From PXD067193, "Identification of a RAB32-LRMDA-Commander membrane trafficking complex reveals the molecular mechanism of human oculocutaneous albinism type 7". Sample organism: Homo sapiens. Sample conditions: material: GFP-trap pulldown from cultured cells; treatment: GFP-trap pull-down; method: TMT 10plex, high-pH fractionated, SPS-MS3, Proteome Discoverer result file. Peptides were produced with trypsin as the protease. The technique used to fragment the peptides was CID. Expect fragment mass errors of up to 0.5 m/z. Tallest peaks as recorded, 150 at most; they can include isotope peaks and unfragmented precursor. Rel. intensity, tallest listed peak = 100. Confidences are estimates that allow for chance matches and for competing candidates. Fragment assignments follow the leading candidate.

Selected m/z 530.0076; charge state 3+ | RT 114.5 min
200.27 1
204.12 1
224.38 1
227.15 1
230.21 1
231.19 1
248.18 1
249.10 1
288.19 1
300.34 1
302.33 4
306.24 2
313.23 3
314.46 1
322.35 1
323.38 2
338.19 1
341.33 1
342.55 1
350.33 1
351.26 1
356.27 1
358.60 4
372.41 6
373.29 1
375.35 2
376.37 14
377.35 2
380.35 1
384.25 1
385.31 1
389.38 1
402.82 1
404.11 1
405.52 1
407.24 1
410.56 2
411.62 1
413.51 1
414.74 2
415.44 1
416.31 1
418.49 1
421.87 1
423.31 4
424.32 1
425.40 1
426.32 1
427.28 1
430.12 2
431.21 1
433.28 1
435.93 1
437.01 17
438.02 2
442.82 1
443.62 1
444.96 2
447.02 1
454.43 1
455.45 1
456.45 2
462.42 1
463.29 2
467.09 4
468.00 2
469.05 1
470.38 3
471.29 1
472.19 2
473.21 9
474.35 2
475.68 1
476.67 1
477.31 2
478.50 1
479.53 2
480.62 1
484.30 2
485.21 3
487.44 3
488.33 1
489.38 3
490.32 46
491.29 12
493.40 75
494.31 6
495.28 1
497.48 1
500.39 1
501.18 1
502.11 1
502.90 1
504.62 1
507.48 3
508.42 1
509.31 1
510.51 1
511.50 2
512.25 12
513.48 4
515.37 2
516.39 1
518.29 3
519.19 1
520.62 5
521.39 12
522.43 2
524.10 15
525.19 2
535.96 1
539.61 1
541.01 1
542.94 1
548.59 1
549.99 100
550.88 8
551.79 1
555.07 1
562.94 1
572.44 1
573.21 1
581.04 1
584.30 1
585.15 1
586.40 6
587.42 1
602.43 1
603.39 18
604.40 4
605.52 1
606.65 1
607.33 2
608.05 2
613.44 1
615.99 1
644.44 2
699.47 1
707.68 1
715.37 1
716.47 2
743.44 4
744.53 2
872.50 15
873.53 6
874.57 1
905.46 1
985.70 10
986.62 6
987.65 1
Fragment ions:
y(3)++: 302.33
b(5)++: 372.41
y(1): 376.37
y(1) isotope: 377.35
y(5)++: 423.31
b(6)++: 437.01
y(6)++ or y(2)-NH3: 473.21
y(2): 490.32
y(2) isotope: 491.29
b(7)++: 493.40
p-H2O+++: 524.10
b(8)++: 549.99
y(3): 603.39
y(3) isotope: 604.40
y(4): 716.47
b(5): 743.44
b(5) isotope: 744.53
b(6): 872.50
b(6) isotope: 873.53
b(7): 985.70
b(7) isotope: 986.62
Ranking:
1) (tmt)-STILVELINK(tmt) [99%]
Modified residues: a TMT 6/10/11-plex tag on the N-terminus and a TMT 6/10/11-plex tag on K10
Molecular formula: C67[13C]8H132N14[15N]2O20
Theoretical neutral mass: 1587.0013 Da
Error: -0.2 ppm
Bonds covered: 5 of 9
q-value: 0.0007
Protein match: Tyrosine-protein phosphatase non-receptor type 14 (PTPN14, Q15678)
Position in protein: 265-274
Species: Homo sapiens
Neutral mass: 1587.001 Da
Residues whose order the peaks leave open: S1-V5